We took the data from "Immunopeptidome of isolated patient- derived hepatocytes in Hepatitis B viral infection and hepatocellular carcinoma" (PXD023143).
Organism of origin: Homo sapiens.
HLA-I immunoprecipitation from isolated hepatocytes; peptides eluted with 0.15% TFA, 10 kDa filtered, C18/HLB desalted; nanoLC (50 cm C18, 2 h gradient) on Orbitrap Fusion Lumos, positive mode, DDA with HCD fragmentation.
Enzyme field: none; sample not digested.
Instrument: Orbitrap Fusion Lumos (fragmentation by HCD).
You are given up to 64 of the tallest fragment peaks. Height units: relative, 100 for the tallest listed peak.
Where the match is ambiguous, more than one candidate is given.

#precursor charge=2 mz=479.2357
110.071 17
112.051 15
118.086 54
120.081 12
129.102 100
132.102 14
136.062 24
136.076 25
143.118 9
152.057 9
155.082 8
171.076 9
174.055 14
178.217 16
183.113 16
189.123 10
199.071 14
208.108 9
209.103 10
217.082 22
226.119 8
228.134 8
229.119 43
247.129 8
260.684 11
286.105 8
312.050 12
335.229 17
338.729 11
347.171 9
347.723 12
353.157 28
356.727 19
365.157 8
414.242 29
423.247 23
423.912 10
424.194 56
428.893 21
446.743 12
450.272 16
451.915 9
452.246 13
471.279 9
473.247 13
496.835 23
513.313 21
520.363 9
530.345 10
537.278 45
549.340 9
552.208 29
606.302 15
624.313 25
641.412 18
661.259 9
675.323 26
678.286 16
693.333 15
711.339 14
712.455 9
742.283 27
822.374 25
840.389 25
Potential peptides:
- SQHALSSEV: secure
Elemental formula: C39H64N12O16 | Precursor error: +0.5 ppm | Intensity explained: 33% | Bond coverage: 6 of 8 | From protein: Myomesin-1 (MYOM1, P52179) | Residues: 74-82 | Species: Homo sapiens
Fragment matches: {"y1": 118.086, "y2": 247.129, "b3": 353.157, "b4": 424.194, "b5": 537.278, "b6": 624.313, "b7": 711.339, "b8": 840.389, "y2-H2O": 229.119, "b2-NH3": 199.071, "b6-H2O": 606.302, "b7-H2O": 693.333, "b7-H2O++": 347.171, "b8-H2O": 822.374, "Imm-H": 110.071}